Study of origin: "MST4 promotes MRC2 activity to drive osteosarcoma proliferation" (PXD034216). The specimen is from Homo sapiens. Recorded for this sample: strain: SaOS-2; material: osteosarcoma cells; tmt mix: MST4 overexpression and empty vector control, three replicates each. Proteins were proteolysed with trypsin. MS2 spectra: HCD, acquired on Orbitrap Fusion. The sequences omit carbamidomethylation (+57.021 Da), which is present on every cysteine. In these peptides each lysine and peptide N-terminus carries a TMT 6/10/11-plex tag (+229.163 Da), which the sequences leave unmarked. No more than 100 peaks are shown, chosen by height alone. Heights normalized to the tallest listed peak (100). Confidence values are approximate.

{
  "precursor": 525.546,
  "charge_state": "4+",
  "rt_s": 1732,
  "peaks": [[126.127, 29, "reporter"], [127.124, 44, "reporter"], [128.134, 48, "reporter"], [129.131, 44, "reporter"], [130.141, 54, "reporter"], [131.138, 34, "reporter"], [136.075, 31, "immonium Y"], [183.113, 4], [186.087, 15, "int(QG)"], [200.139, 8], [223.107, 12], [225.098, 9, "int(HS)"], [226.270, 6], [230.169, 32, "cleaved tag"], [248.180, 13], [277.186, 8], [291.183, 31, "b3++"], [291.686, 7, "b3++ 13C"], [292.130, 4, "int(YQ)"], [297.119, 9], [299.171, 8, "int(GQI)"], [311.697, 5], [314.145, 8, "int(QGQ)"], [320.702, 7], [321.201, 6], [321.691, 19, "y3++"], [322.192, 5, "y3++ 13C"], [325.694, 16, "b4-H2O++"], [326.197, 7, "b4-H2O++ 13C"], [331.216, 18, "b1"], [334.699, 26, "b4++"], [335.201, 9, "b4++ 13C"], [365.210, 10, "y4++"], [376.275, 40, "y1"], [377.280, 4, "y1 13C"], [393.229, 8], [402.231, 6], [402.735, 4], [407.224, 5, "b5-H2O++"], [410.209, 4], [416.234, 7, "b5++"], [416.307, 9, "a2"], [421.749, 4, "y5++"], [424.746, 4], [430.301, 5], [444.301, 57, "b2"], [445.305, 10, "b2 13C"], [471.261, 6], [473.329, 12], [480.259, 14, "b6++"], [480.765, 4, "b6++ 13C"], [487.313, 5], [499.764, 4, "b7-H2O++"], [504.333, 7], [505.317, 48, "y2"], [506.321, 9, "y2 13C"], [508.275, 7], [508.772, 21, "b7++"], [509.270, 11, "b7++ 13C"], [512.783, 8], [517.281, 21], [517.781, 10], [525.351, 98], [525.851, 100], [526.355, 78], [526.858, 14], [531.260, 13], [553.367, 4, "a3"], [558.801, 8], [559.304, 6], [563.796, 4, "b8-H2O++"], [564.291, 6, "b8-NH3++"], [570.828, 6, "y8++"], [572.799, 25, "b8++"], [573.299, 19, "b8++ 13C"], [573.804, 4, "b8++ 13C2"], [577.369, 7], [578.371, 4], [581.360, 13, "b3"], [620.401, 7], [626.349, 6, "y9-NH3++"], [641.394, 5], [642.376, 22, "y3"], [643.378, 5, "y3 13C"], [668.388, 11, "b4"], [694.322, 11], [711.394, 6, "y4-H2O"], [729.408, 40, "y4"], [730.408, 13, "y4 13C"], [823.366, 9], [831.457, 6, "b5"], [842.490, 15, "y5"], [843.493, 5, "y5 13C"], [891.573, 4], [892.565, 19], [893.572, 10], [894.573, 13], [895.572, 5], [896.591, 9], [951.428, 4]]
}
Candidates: {"TIHSYQGQIISHEK": 0.99}
Modifications: only the fixed ones; Theoretical neutral mass: 2098.1577 Da; Bonds covered: 13 of 13; Protein match: Melanoma inhibitory activity protein 2 (MIA2, Q96PC5); Protein's organism: Homo sapiens; Precursor neutral mass: 2098.155 Da